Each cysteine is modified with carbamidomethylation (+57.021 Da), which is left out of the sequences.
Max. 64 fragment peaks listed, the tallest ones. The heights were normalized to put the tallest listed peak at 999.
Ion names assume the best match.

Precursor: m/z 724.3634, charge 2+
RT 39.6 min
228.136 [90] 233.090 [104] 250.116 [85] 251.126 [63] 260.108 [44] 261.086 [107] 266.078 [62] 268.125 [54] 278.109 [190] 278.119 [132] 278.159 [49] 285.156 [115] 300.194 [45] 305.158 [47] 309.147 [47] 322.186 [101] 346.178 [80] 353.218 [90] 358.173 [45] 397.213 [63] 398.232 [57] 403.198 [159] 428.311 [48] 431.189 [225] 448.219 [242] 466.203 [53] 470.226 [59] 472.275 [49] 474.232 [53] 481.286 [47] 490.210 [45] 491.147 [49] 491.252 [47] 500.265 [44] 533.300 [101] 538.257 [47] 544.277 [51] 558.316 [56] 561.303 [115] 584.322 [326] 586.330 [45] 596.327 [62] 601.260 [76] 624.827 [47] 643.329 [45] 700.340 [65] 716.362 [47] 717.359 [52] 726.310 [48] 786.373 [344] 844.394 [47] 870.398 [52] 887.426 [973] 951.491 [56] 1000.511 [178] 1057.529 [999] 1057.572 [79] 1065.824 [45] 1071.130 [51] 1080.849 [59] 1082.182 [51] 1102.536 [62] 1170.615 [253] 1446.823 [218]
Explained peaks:
322.19 → y2
584.32 → y4
786.37 → y6
887.43 → y7
1000.51 → y8
1057.53 → y9
1170.62 → y10
278.11 → b2
448.22 → b4
561.30 → b5
305.16 → y2-NH3
870.40 → y7-NH3
261.09 → b2-NH3
431.19 → b4-NH3
544.28 → b5-NH3
250.12 → a2
228.14 → internal NL
285.16 → internal NLG
ID: YNLGITSDYVFR - 40%; or YNLGLTSDYVFR - 40%; or YNIGLTSDYVFR - 20%
Leucine and isoleucine cannot be told apart here.
Observed mass: 1446.712 Da

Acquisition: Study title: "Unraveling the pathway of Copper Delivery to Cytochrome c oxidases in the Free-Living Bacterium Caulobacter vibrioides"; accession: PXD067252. The origin of the sample is Caulobacter vibrioides NA1000. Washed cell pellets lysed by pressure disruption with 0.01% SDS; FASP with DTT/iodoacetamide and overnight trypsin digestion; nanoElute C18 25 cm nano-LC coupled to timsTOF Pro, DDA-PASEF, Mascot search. Enzyme used for proteolysis: trypsin. Run on timsTOF Pro.